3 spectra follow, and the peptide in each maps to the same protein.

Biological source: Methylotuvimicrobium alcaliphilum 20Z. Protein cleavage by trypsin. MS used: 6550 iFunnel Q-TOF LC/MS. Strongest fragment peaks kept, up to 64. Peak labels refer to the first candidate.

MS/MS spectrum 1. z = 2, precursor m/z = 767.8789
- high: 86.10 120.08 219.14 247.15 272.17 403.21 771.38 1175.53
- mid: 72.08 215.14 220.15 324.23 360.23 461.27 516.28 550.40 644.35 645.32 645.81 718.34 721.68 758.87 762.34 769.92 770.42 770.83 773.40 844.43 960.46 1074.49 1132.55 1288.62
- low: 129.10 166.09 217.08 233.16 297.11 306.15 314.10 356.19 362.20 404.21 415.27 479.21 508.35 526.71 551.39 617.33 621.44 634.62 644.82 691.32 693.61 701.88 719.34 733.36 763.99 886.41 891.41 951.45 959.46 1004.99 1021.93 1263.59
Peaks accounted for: {"272.17": "y2 +PR", "403.21": "y3 +M", "644.35": "y5 +QL", "773.40": "y6 +E", "844.43": "y7 +A", "959.46": "y8 +D", "1074.49": "y9 +D", "1175.53": "y10 +T", "1288.62": "y11 +I", "644.82": "y11++", "718.34": "y12++ +F", "247.15": "b2 +VF", "360.23": "b3 +I", "461.27": "b4 +T", "691.32": "b6 +DD", "891.41": "b8 +AE", "1132.55": "b10 +QL", "1263.59": "b11 +M", "758.87": "parent-H2O++", "215.14": "int. IT", "217.08": "int. TD", "72.08": "imm(V)", "86.10": "imm(L/I)", "120.08": "imm(F)", "960.46": "y8 iso1"}
Putative peptide: VFITDDAEQLMPR
Reliability: almost certain

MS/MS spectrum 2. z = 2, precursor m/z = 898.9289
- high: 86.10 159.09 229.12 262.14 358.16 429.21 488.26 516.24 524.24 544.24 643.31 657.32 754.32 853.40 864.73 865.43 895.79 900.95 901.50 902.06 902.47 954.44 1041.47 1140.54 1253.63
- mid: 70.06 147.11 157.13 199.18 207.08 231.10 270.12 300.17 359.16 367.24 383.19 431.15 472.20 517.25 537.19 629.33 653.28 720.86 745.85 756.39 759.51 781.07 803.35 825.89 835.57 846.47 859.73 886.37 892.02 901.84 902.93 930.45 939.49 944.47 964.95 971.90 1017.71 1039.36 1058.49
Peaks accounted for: {"147.11": "y1 +K", "262.14": "y2 +D", "524.24": "y4 +FD", "653.28": "y5 +E", "754.32": "y6 +T", "954.44": "y8 +SL", "1041.47": "y9 +S", "1140.54": "y10 +V", "1253.63": "y11 +L", "229.12": "b2 +ID", "358.16": "b3 +E", "544.24": "b4 +W", "657.32": "b5 +L", "756.39": "b6 +V", "930.45": "b8 +SS", "359.16": "y3-H2O", "516.24": "a4", "629.33": "a5", "231.10": "int. TE", "300.17": "int. WL", "429.21": "int. EWL", "431.15": "int. DEW", "86.10": "imm(L/I)", "159.09": "imm(W)"}
Putative peptide: IDEWLVSSLTEFDDK
Reliability: almost certain

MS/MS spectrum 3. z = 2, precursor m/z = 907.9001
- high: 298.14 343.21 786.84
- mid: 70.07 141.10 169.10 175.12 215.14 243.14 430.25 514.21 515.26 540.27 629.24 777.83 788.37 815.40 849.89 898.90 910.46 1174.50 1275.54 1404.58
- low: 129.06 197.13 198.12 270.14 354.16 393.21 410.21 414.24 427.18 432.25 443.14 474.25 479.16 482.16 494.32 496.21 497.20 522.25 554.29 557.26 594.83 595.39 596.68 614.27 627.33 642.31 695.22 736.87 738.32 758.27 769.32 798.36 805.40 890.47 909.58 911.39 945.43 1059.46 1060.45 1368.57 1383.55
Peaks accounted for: {"175.12": "y1 +R", "343.21": "y3 +PA", "414.24": "y4 +A", "815.40": "y8", "1059.46": "y10 +DE", "1174.50": "y11 +D", "1275.54": "y12 +T", "1404.58": "y13 +E", "738.32": "y14++ +A", "786.84": "y15++ +P", "540.27": "b5", "798.36": "y8-NH3", "777.83": "y15-H2O++", "393.21": "b4-H2O", "522.25": "b5-H2O", "1383.55": "b13-H2O", "215.14": "a2", "898.90": "parent-H2O++", "141.10": "int. PA-CO", "169.10": "int. PA", "270.14": "int. TAP", "298.14": "int. PAE", "514.21": "int. PAETD", "629.24": "int. PAETDD", "70.07": "imm(P)"}
Putative peptide: EIPAETDDEGNETAPAR
Reliability: almost certain

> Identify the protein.
Chaperone protein HtpG (htpG, G4SUC0).

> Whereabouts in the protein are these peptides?
EIPAETDDEGNETAPAR (216-232), VFITDDAEQLMPR (315-327), IDEWLVSSLTEFDDK (475-489).

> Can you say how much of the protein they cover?
45 of 639 residues, which is 7%.